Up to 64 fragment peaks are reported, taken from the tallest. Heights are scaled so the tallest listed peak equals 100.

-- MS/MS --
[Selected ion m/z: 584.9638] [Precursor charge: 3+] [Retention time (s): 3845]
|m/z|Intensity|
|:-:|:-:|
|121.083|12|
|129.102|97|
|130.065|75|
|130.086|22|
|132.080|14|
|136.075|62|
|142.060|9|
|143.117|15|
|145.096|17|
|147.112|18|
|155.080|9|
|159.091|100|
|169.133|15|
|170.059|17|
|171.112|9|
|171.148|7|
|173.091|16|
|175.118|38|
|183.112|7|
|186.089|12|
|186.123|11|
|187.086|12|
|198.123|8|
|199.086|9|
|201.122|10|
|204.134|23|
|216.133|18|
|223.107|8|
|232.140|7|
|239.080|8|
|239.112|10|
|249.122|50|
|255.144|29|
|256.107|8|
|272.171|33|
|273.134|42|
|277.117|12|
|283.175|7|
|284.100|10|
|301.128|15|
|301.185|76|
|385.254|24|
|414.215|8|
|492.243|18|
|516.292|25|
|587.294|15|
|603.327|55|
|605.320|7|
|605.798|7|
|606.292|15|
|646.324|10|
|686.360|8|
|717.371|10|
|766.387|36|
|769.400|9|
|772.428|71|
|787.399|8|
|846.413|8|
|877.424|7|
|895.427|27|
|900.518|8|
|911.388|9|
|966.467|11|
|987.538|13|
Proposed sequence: GKGTGWVTAEYSMLPR
Match probability: 0.90
Modifications: none; Chemical formula: C78H121N21O23S; Intensity explained: 36%; Bond coverage: 11 of 15; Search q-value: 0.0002; Protein: Ribonuclease PH (rph, A0A0K2GCU8); Residues: 60-75; Organism: Nitrospira moscoviensis
Ions assigned: y1 = 175.118 | y2 = 272.171 | y3 = 385.254 | y4 = 516.292 | y5 = 603.327 | y6 = 766.387 | y7 = 895.427 | y8 = 966.467 | b2 = 186.123 | b6 = 587.294 | b7 = 686.360 | b8 = 787.399 | y2-NH3 = 255.144 | y7-H2O = 877.424 | b8-H2O = 769.400 | immonium Y = 136.075 | immonium W = 159.091

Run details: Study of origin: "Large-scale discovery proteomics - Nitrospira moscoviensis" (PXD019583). Species of origin: Nitrospira moscoviensis. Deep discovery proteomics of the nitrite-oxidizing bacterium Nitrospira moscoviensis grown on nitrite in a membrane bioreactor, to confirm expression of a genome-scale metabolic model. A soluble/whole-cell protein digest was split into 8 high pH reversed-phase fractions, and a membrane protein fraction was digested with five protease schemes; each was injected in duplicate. Conditions of this sample: run type: fraction series; strain: M-1; genome: NZ_CP011801.1; material: cells; medium: NOB mineral salts medium with nitrite; setting: membrane bioreactor, steady state; extract: soluble protein fraction, high pH reversed-phase fractionated; fraction: high pH fraction 6. The peptides result from digestion with trypsin. Measurements were performed with Q Exactive as the instrument.